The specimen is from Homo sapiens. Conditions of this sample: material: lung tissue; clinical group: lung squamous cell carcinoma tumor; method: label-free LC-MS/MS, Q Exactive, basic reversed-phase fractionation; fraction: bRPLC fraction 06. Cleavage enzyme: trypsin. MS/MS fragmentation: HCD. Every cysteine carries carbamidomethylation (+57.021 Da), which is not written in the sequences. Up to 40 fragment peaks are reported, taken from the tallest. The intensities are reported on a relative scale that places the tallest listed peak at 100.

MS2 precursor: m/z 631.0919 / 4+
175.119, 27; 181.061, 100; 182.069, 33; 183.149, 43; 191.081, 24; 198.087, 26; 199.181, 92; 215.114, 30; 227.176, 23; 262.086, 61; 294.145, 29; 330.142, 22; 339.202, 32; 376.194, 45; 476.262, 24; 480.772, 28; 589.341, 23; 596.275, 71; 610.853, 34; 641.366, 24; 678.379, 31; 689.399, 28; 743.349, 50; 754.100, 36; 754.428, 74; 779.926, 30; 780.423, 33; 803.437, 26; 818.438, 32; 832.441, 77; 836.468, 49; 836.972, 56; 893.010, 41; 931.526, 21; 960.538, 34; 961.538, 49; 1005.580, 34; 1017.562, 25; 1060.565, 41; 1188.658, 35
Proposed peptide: NM(ox)PLQHLLEQIKELEKEREK - secure, 99%
Backbone bonds with an ion: 10 of 19
Protein match: Desmoplakin (DSP, P15924)
Organism: Homo sapiens
Measured neutral mass: 2520.338 Da
Interpreted peaks: {"y5": 689.40, "y6 +E": 818.44, "y7 +L": 931.53, "y8 +E": 1060.57, "y9 +K": 1188.66, "y12(2+) +EQI": 779.93, "y13(2+) +L": 836.47, "y14(2+) +L": 893.01, "y15(2+) +H": 961.54, "y15(3+)": 641.37, "y18(3+) +PLQ": 754.10, "b2 +NM(ox)": 262.09, "b2-CH4SO": 198.09, "int(PLQ)": 339.20, "int(PLQH)": 476.26, "y12(2+) 13C": 780.42, "y13(2+) 13C": 836.97}